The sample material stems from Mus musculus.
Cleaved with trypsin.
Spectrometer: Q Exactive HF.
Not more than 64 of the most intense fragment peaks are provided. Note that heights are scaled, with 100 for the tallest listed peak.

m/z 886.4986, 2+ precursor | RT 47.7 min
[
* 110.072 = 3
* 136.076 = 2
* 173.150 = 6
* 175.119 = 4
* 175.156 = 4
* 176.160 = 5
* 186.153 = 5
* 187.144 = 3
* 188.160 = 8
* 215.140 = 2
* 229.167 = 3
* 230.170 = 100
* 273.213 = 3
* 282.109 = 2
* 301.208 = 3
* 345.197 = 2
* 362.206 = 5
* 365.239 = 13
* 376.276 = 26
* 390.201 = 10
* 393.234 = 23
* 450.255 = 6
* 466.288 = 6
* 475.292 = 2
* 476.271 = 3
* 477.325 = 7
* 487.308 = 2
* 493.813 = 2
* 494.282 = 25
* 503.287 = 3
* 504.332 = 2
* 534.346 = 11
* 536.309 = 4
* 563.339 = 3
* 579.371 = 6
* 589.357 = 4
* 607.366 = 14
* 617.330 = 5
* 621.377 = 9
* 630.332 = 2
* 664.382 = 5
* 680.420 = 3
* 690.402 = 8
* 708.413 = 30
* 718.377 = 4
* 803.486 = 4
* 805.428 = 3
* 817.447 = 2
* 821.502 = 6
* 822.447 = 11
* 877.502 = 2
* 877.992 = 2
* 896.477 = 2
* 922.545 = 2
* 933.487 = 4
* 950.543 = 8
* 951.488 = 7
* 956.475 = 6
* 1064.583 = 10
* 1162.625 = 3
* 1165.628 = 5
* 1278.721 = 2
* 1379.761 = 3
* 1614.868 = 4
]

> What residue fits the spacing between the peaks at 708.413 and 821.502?
Gap 113.089: leucine or isoleucine (L/I), residue mass 113.084.

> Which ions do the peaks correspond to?
230.170 = intact tag | 708.413 = b4 | 376.276 = y1 | 494.282 = b2 | 393.234 = b1 | 607.366 = b3 | 365.239 = a1 | 822.447 = y6 | 534.346 = y3 | 1064.583 = b7 | 621.377 = y4 | 950.543 = b6 | 690.402 = b4-H2O | 951.488 = y7 | 477.325 = y2 | 579.371 = a3 | 466.288 = a2 | 821.502 = b5 | 1165.628 = y9 | 589.357 = b3-H2O | 803.486 = b5-H2O | 933.487 = y7-H2O | 1379.761 = y11 | 680.420 = a4 | 187.144 = internal TL-CO | 476.271 = b2-H2O | 805.428 = y6-NH3 | 136.076 = imm Y | 877.992 = p-NH3²⁺ | 1278.721 = y10 | 922.545 = a6 | 215.140 = internal TL

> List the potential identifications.
(tmt)-YTLTLENSSGTK(tmt)
Assignment confidence: almost certain

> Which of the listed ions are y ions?
y1, y2, y3, y4, y6, y7, y9, y10 and y11.

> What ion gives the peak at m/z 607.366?
m/z 607.366 is assigned as b3, that is, the first 3 residues (YTL), charge 1+.

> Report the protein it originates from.
Titin (Ttn, A2ASS6), residues 24800 to 24811 (other genes whose proteins hold it: 1).